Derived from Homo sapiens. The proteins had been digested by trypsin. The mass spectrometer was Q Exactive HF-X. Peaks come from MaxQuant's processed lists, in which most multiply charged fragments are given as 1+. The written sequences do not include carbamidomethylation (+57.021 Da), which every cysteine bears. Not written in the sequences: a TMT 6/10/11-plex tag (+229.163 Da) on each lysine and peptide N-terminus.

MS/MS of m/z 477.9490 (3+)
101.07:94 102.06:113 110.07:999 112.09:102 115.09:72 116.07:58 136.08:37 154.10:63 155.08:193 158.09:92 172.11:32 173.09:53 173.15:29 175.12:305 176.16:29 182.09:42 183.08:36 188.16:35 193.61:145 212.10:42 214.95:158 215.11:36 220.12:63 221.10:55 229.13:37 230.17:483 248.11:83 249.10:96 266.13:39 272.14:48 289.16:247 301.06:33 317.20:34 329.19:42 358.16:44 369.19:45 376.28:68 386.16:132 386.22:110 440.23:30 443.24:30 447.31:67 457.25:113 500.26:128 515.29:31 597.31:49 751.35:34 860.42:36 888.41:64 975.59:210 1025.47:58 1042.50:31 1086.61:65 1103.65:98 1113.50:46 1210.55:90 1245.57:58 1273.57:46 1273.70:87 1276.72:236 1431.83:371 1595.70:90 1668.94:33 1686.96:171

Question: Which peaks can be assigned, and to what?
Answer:
ion	m/z
y1+ +R	175.12
y3+ +PG	329.19
y4+ +Q	457.25
y4++	229.13
b1+ +S	317.20
b5+	975.59
b6+ +Q	1103.65
y1-NH3+	158.09
y2-NH3+	215.11
y4-NH3+	440.23
b6-NH3+	1086.61
precursor+	1431.83
Imm-Q	101.07
Imm-R-NH3	112.09
cleaved tag	230.17

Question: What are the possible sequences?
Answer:
1. SVSKDQPGR [very likely, 95%]

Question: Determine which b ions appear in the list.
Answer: b1, b5 and b6.

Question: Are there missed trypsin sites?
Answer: 1, located after K4.

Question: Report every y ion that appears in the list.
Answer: y1, y3 and y4.

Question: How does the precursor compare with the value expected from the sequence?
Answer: The mass error is +0.3 ppm, as the calculated m/z is 477.9489.